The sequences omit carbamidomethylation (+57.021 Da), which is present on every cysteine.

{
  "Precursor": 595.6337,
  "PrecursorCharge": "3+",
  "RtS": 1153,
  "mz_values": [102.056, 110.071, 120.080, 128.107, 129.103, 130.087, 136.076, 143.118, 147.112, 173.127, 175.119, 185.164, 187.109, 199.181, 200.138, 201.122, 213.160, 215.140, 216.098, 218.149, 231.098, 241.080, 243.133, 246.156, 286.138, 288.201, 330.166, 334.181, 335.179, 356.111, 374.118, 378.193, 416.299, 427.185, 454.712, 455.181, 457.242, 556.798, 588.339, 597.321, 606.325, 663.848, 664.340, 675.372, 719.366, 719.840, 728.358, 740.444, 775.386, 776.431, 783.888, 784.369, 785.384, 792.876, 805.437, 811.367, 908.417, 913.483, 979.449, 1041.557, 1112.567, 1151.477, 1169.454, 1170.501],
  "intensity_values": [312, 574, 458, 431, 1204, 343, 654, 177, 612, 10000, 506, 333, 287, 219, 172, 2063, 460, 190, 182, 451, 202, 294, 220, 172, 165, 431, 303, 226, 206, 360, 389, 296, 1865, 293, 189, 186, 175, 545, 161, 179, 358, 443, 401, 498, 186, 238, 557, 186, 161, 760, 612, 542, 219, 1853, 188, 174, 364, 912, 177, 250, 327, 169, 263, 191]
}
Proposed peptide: SIEEDVAQHTSGDLRK (confidence 99%)
Modified residues: none | Calculated monoisotopic mass: 1783.8701 Da | Precursor error: +5.2 ppm | Bonds covered: 12 of 15 | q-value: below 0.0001 | Observed mass: 1783.879 Da | Order not shown by the fragments: S1-I2, G12-D13, L14-R15
Ions assigned:
102.056 → E immonium
110.071 → H immonium
129.103 → y1-H2O
130.087 → y1-NH3
147.112 → y1
173.127 → a2
200.138 → y3-NH3 2+
201.122 → b2
215.140 → int(IE-CO)
243.133 → int(IE)
286.138 → int(DVA)
330.166 → b3
374.118 → int(EED)
416.299 → y3
457.242 → y8 2+
556.798 → y10 2+
588.339 → y5
597.321 → y11-H2O 2+
606.325 → y11 2+
663.848 → y12 2+
675.372 → y6
719.366 → y13-H2O 2+
719.840 → y13-NH3 2+
728.358 → y13 2+
776.431 → y7
783.888 → y14-H2O 2+
784.369 → y14-NH3 2+
792.876 → y14 2+
811.367 → b15-NH3 2+
913.483 → y8
1041.557 → y9
1112.567 → y10

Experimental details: The analysed material came from Arabidopsis thaliana. Experimental condition: strain: Col-0; material: seedling nuclei; time: 15-day-old seedlings; medium: MS medium with 1% sucrose; extract: nuclear protein extract. Proteolytic enzyme: trypsin. What were the spectra measured on? Q Exactive Plus.